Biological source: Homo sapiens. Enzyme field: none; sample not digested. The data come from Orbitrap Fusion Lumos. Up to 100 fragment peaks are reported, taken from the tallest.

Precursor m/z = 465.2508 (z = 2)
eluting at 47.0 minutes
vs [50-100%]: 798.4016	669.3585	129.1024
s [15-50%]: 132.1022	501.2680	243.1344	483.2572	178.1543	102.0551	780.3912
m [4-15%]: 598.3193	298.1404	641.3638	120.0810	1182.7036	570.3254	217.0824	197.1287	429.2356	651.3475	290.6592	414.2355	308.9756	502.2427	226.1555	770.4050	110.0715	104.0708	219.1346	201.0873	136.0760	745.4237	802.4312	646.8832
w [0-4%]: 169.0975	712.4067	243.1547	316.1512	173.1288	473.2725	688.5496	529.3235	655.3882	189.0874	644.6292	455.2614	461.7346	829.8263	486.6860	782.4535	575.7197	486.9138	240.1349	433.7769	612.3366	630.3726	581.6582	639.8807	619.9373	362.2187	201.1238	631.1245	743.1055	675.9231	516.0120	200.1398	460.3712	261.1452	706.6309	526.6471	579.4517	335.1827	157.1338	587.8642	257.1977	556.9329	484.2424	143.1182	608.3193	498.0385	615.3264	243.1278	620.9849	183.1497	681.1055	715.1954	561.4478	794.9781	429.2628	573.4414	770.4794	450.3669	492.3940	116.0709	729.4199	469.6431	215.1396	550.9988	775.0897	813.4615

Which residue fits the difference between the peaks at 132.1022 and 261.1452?
Delta = 129.0430; match: glutamate (E) (residue mass 129.0426).

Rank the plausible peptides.
#1 KGDLSPAEL - confident, 98%

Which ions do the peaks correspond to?
- imm(E), 102.06
- y1, 132.10
- b2-NH3, 169.10
- int(LS-CO), 173.13
- int(AE), 201.09
- int(LS), 201.12
- y2-H2O, 243.13
- y2, 261.15
- b6-H2O++, 290.66
- int(PAE), 298.14
- int(DLS), 316.15
- b7++, 335.18
- b4, 414.24
- y4, 429.24
- a5, 473.27
- b5-H2O, 483.26
- b5-NH3, 484.24
- b5, 501.27
- a6, 570.33
- b6, 598.32
- a7, 641.36
- b7-H2O, 651.35
- b7, 669.36
- a8, 770.41
- b8-H2O, 780.39
- b8, 798.40

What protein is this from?
Elongator complex protein 3 (ELP3, Q9H9T3), residues 6 to 14.